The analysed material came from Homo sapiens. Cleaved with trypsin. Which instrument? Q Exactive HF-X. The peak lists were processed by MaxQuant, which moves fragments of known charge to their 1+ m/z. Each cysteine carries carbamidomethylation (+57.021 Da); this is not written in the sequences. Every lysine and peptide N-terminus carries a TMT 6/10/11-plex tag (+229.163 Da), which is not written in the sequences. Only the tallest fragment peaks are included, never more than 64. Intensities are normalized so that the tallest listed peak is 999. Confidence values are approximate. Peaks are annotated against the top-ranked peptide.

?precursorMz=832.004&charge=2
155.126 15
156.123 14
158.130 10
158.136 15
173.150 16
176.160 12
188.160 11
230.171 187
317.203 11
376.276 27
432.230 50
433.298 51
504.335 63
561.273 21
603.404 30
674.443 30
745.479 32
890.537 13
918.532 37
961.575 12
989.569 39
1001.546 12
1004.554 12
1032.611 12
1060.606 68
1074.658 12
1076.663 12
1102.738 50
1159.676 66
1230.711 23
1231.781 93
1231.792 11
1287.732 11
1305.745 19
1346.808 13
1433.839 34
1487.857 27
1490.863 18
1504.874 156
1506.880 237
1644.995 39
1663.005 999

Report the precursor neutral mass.
Subtract 1.00728 from the m/z and multiply the result by 2: 1661.993 Da.

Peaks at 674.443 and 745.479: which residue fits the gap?
The step is 71.036; alanine (A) has residue mass 71.037 and matches it.

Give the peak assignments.
376.28 (y1 +K), 433.30 (y2 +G), 504.34 (y3 +A), 603.40 (y4 +V), 674.44 (y5 +A), 745.48 (y6 +A), 1102.74 (y7 +K), 1231.78 (y8 +E), 1346.81 (y9 +D), 317.20 (b1 +S), 432.23 (b2 +D), 561.27 (b3 +E), 918.53 (b4 +K), 989.57 (b5 +A), 1060.61 (b6 +A), 1159.68 (b7 +V), 1230.71 (b8 +A), 1287.73 (b9 +G), 890.54 (a4), 961.58 (a5), 1032.61 (a6), 1663.01 (p), 230.17 (cleaved tag)

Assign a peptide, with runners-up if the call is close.
SDEKAAVAGK
P(correct): 0.99

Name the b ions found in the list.
b1, b2, b3, b4, b5, b6, b7, b8 and b9.

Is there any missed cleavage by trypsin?
1, located after K4.

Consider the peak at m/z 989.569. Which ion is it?
The peak at m/z 989.569 is the ion b5, which here means the first 5 residues (SDEKA), charge 1+.

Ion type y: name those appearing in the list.
y1, y2, y3, y4, y5, y6, y7, y8 and y9.